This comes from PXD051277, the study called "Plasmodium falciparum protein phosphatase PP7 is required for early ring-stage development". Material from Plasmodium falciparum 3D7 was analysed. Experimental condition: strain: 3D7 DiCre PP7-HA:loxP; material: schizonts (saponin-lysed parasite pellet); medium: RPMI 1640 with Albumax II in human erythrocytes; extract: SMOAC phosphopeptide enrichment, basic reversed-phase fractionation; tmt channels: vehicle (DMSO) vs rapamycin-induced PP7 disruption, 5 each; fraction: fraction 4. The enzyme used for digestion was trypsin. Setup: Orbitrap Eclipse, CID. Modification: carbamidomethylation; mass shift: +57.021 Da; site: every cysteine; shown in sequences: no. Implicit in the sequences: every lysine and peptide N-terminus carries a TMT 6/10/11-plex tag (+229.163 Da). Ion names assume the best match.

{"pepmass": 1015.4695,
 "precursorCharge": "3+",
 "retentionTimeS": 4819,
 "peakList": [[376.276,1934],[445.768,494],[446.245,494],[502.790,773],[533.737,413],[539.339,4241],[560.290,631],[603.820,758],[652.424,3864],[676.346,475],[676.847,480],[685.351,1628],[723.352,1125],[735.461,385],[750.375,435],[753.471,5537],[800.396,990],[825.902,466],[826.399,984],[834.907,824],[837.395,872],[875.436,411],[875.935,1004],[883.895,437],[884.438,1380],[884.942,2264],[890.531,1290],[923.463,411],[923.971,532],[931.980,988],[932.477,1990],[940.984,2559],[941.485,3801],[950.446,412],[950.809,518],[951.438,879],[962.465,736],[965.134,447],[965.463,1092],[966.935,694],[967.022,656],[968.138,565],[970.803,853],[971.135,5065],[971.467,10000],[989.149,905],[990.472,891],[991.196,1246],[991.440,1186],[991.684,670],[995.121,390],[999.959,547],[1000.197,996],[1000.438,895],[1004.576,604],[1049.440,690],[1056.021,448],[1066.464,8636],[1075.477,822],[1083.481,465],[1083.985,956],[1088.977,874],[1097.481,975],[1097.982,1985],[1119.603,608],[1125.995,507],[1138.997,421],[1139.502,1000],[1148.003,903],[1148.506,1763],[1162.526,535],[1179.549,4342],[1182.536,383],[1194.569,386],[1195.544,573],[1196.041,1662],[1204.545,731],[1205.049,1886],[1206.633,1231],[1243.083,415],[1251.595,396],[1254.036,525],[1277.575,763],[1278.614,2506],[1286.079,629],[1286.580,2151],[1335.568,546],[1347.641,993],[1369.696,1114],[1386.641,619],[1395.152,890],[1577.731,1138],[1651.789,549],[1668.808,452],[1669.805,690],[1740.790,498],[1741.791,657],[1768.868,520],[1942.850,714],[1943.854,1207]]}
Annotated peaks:
376.276 y1
539.339 y2
652.424 y3
753.471 y4
890.531 y5
445.768 y5^2
1004.576 y6
502.790 y6^2
1119.603 y7
1206.633 y8
603.820 y8^2
1369.696 y9
685.351 y9^2
800.396 y11^2
883.895 y12^2
446.245 b2
560.290 b3
723.352 b4
837.395 b5
951.438 b6
1066.464 b7
1179.549 b8
1278.614 b9
735.461 y4-18
676.346 y9-18^2
1668.808 y12-98
834.907 y12-98^2
884.438 y13-98^2
940.984 y14-98^2
1049.440 b7-17
1162.526 b8-17
1347.641 b10-98
1577.731 b12-98
1740.790 b13-98
1942.850 b15-98
1097.481 b17-98^2
1148.003 b18-98^2
1204.545 b19-98^2
1286.079 b20-98^2
676.847 y9-18^2 13C
884.942 y13-98^2 13C
941.485 y14-98^2 13C
1097.982 b17-98^2 13C
1148.506 b18-98^2 13C
1205.049 b19-98^2 13C
1669.805 y12-98 13C
1741.791 b13-98 13C
1943.854 b15-98 13C
First choice: SENYNNDIVS(+79.97)TEYSDNHTLYK
Estimated probability: 0.95
Other contenders: none close
Molecular formula: C123[13C]8H197N30[15N]2O49P | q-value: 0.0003 | Protein: MATH and LRR domain-containing protein PFE0570w (PFE0570w, Q8I3Z1) | Species: Plasmodium falciparum | Observed mass: 3043.387 Da | Stretches of unproven order: S1-E2, T11-E12